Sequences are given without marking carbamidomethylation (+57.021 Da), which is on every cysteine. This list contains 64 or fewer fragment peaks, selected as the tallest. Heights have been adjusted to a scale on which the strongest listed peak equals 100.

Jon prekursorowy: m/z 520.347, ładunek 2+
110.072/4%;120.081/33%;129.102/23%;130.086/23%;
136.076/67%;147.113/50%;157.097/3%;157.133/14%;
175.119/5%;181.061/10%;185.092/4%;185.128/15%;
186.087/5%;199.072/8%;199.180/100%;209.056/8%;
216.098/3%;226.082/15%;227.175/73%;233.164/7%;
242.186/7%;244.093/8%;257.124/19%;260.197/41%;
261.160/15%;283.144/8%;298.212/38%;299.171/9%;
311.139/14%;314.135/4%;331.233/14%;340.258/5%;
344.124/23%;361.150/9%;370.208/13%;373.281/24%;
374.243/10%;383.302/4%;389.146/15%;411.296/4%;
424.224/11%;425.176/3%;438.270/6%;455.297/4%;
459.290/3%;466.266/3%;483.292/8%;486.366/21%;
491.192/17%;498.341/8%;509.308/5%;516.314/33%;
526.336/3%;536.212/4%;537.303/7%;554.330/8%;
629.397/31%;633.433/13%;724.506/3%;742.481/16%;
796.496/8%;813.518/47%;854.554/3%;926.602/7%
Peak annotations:
y1 +K 147.11
y2 +L 260.20
y3 +A 331.23
y4 +Q 459.29
y5 +G 516.31
y6 +L 629.40
y7 +L 742.48
y8 +A 813.52
y9 +L 926.60
b2 +LL 227.18
b3 +A 298.21
b4 +L 411.30
y1-H2O 129.10
y1-NH3 130.09
y2-H2O 242.19
y8-NH3 796.50
a2 199.18
a4 383.30
int. LA-CO 157.13
int. LA 185.13
int. GQ 186.09
int. GQA 257.12
int. LGQ 299.17
int. LGQA 370.21
Suggested sequence: LLALLGQALK
Confidence in the match: very strong, 99%
Chemical formula: C49H90N12O12
Monoisotopic mass: 1038.6801 Da
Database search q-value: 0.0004
Source protein: WD40 repeat-containing protein SMU1 (LOC118270110, A0A9R0D673)
Protein positions: 161-170
Protein's organism: Spodoptera frugiperda

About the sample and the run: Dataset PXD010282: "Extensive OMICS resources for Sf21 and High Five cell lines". The study covers Spodoptera frugiperda and Trichoplusia ni. Experimental condition: strain: Sf21; material: cells; extract: tryptic peptides, high pH reversed-phase prefractionated; method: MaxQuant Andromeda peak list, HCD FTMS. The digestion used trypsin. Fragments with a clear isotope pattern were recalculated as singly charged ions.